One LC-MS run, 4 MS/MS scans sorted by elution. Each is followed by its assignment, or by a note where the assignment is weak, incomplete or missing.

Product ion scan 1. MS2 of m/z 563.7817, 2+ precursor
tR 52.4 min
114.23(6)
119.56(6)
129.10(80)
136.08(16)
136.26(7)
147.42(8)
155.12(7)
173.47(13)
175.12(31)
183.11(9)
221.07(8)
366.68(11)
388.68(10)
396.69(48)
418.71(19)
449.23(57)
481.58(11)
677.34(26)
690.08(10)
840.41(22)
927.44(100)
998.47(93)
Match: KASYLDC[Carboxymethyl]IR, very strong, 98%
Labelled peaks:
114.23(6) = ?
119.56(6) = ?
129.10(80) = ?
136.08(16) = immonium Y
136.26(7) = ?
147.42(8) = ?
155.12(7) = ?
173.47(13) = ?
175.12(31) = y1
183.11(9) = b2-NH3
221.07(8) = ?
366.68(11) = ?
388.68(10) = ?
396.69(48) = ?
418.71(19) = ?
449.23(57) = y3
481.58(11) = ?
677.34(26) = ?
690.08(10) = ?
840.41(22) = ?
927.44(100) = y7
998.47(93) = y8

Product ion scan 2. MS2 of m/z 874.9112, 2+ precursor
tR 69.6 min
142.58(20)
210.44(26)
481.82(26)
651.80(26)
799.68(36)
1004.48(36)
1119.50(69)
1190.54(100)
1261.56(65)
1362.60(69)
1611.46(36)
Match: LSSVTAADTAVYYC[Carboxymethyl]AR, strong, 90%
Labelled peaks:
142.58(20) = ?
210.44(26) = ?
481.82(26) = ?
651.80(26) = ?
799.68(36) = ?
1004.48(36) = ?
1119.50(69) = y9
1190.54(100) = y10
1261.56(65) = y11
1362.60(69) = y12
1611.46(36) = ?

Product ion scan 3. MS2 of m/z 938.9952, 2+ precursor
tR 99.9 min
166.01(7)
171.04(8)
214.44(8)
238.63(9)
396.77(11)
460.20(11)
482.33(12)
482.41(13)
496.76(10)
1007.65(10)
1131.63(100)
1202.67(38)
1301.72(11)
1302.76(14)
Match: VTLTC[Carboxymethyl]VAPLSGVDFQLR, weak, 60%; alternatively another sequence or form, weak, 40%
Labelled peaks:
166.01(7) = ?
171.04(8) = ?
214.44(8) = ?
238.63(9) = ?
396.77(11) = ?
460.20(11) = ?
482.33(12) = ?
482.41(13) = ?
496.76(10) = ?
1007.65(10) = ?
1131.63(100) = y10
1202.67(38) = y11
1301.72(11) = y12
1302.76(14) = ?

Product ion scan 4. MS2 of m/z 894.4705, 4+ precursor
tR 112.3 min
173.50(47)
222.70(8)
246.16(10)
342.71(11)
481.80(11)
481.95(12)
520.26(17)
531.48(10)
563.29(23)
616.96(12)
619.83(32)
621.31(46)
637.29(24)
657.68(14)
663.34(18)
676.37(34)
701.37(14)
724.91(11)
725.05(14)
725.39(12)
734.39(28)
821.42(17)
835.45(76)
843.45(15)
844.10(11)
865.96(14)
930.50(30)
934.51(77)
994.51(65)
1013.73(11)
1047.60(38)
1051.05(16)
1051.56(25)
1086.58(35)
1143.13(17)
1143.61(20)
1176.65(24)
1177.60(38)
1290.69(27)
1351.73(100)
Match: SGNTFRPEVHLLPPPSEELALNELVTLTC[Carboxymethyl]LAR, strong, 90%
Labelled peaks:
173.50(47) = ?
222.70(8) = ?
246.16(10) = y2
342.71(11) = ?
481.80(11) = ?
481.95(12) = ?
520.26(17) = y4
531.48(10) = ?
563.29(23) = b10^2+
616.96(12) = ?
619.83(32) = b11^2+
621.31(46) = y5
637.29(24) = int PPPSEE
657.68(14) = ?
663.34(18) = b18^3+
676.37(34) = b12^2+
701.37(14) = ?
724.91(11) = ?
725.05(14) = ?
725.39(12) = ?
734.39(28) = y6
821.42(17) = ?
835.45(76) = y7
843.45(15) = b23^3+
844.10(11) = ?
865.96(14) = ?
930.50(30) = ?
934.51(77) = y8
994.51(65) = b18^2+
1013.73(11) = ?
1047.60(38) = y9
1051.05(16) = b19^2+
1051.56(25) = b19^2+ 13C
1086.58(35) = b20^2+
1143.13(17) = b21^2+
1143.61(20) = ?
1176.65(24) = y10
1177.60(38) = ?
1290.69(27) = y11
1351.73(100) = b12

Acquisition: enzyme=trypsin. Tandem mass spectra were obtained on Orbitrap Fusion.